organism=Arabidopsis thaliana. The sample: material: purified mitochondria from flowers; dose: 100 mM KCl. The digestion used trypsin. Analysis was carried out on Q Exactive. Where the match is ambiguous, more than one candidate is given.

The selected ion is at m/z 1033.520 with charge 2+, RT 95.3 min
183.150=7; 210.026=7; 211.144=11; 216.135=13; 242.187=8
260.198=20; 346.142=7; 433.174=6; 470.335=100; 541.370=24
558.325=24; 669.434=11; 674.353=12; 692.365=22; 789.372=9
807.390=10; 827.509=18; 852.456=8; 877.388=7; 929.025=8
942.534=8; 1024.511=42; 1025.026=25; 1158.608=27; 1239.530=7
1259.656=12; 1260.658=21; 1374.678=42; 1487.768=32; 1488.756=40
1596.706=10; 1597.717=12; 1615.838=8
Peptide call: ESFSKLDTSEDSAGAAPLLK
Probability correct: 99%
Lower-ranked matches: none found
Mods: none
Theoretical neutral mass: 2065.0215 Da
Matched intensity: 77%
Bond coverage: 11 of 19
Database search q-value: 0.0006
Peak identities:
mz,ion
183.150,internal PL-CO
211.144,internal PL
216.135,internal SK
242.187,y2-H2O
260.198,y2
346.142,b3-H2O
433.174,b4-H2O
470.335,y4
541.370,y5
669.434,y7
674.353,b6-H2O
692.365,b6
789.372,b7-H2O
807.390,b7
827.509,y9
942.534,y10
1024.511,precursor-H2O++
1158.608,y12
1239.530,b11
1259.656,y13
1374.678,y14
1487.768,y15
1596.706,b16
1597.717,b16 isotope
1615.838,y16